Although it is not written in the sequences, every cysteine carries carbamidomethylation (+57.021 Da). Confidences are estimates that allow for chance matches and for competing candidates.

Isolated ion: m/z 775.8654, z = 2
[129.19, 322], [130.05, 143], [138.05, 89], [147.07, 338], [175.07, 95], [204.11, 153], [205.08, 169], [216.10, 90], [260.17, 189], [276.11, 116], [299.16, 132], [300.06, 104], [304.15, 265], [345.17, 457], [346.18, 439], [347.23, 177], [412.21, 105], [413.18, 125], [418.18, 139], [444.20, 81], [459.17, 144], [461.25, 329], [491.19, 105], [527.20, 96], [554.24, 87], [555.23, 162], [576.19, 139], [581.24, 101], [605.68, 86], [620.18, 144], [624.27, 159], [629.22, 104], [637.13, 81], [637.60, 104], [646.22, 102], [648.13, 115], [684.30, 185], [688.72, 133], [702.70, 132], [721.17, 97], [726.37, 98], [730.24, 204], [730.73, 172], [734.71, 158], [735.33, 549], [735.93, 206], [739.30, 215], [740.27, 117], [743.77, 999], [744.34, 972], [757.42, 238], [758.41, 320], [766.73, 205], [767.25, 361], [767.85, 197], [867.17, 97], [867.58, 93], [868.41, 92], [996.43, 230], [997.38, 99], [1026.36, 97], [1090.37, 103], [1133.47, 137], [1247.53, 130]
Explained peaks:
147.07  y1 +K
260.17  y2 +L
347.23  y3 +S
461.25  y4 +N
576.19  y5 +D
739.30  y6 +Y
867.58  y7 +K
996.43  y8 +E
1133.47  y9 +H
1247.53  y10 +N
624.27  y10++
205.08  b2 +M(ox)G
304.15  b3 +V
418.18  b4 +N
555.23  b5 +H
684.30  b6 +E
1090.37  b9 +KYD
129.19  y1-H2O
444.20  y4-NH3
276.11  a3
527.20  a5
767.25  precursor-H2O++
740.27  y6 iso1
997.38  y8 iso1
Proposed peptide: M(ox)GVNHEKYDNSLK, almost certain, 99%
Elemental formula: C65H103N19O23S
Mass error: -2.1 ppm
Matched intensity: 35%
Bonds covered: 11 of 12
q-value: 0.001
From protein: Glyceraldehyde-3-phosphate dehydrogenase (GAPDH, P04406)
Position in protein: 133-145
Neutral mass: 1549.716 Da
Peptide ends: one end was not made by the enzyme
Stretches of unproven order: M1-G2

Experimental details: The sample under study is from Homo sapiens. The digestion used trypsin. MS2 resolution: low (0.5 m/z tolerance).